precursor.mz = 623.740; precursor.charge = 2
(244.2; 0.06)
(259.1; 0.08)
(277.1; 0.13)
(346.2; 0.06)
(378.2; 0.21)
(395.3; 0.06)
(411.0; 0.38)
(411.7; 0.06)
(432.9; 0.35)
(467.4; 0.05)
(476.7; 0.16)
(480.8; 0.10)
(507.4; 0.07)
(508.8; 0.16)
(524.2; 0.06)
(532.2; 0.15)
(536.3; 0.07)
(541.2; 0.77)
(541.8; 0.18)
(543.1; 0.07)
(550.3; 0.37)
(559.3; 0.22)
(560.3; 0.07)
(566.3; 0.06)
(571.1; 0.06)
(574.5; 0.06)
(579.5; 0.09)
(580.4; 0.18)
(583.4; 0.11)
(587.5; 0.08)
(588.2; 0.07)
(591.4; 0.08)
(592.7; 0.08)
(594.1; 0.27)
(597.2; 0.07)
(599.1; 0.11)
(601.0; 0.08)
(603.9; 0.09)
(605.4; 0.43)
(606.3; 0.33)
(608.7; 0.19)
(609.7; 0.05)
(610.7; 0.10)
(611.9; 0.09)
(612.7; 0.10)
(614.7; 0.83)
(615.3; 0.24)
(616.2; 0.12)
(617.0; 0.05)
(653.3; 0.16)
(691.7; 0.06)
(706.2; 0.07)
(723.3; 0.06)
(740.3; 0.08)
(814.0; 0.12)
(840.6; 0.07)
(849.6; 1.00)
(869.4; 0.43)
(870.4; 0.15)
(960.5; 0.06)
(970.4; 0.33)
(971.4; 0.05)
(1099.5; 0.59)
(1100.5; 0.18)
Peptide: HQEEESETEE
Reliability: 99%
Mods: none; Elemental formula: C48H71N13O26; Calculated mass: 1245.4633 Da; Explained intensity: 33%; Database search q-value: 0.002; Organism: Homo sapiens; Peptide ends: one end was not made by the enzyme; Residues whose order the peaks leave open: H1-E3
Fragment matches:
prec-H2O^2+ 614.7
b9 1099.5
b7 869.4
b9^2+ 550.3
b8 970.4
y3 or b3-NH3 378.2
b9 iso1 1100.5
b5 653.3
b7 iso1 870.4
y2 277.1
b6 740.3
y2-H2O 259.1
b4 524.2
b3 395.3
b8 iso1 971.4

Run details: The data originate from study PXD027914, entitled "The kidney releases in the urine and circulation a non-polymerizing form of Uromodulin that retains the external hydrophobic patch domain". Sample: Homo sapiens. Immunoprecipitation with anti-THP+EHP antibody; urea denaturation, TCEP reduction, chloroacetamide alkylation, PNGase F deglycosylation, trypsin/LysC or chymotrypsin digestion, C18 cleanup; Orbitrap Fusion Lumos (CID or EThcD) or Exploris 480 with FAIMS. Sample details: method: Orbitrap Fusion Lumos, trypsin digest, CID. The peptides result from digestion with trypsin. Acquired with CID fragmentation. Expect fragment mass errors of up to 0.5 m/z.